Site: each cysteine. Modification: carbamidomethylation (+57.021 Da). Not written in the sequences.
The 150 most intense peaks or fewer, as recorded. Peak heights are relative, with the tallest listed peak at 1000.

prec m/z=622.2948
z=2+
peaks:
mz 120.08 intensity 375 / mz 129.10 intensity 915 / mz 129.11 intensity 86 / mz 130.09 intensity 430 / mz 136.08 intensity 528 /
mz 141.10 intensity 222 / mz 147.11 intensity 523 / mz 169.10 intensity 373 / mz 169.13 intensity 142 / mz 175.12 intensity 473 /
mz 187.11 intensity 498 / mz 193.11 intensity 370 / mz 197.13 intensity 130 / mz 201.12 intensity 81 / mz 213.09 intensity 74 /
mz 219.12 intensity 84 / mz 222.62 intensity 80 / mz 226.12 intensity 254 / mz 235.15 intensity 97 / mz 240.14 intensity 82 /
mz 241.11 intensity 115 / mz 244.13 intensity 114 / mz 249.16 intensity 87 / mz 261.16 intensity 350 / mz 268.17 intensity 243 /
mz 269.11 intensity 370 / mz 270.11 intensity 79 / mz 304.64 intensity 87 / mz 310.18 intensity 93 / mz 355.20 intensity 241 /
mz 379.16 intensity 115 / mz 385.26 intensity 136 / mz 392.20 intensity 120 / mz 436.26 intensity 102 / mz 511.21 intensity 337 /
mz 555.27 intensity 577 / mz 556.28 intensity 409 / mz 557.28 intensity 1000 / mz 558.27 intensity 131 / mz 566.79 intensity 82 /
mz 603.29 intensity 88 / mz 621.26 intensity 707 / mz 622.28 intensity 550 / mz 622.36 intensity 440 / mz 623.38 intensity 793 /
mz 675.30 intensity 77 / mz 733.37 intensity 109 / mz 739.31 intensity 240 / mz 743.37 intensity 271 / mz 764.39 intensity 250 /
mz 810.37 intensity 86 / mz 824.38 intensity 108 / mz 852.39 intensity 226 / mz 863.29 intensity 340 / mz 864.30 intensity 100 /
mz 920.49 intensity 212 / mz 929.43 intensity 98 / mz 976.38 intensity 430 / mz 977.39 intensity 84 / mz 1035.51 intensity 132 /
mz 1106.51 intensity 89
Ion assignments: y1-H2O = 129.10; y1-NH3 = 130.09; y1 = 147.11; a2 = 241.11; y2-NH3 = 244.13; y2 = 261.16; b2 = 269.11; b2 iso1 = 270.11; b5^2 = 304.64; b3-H2O = 379.16; y3 = 392.20; b4 = 511.21; b6 = 739.31; b7 = 852.39
Sequences that fit:
1) HMQNPMIMNK, probability 99%
Formula: C51H86N16O14S3
Calculated mass: 1242.5672 Da
Intensity explained: 25%
Backbone bonds with an ion: 7 of 9
Observed mass: 1242.575 Da
Order not shown by the fragments: H1-M2, Q3-N4

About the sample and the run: The biological material was derived from Arabidopsis thaliana. Sample details: strain: Col-0; genotype: wild type; material: seedlings (cotyledons); treatment: lincomycin; time: 6 days after sowing; extract: soluble protein fraction. The proteins had been digested by trypsin. Mass spectrometer: Q Exactive.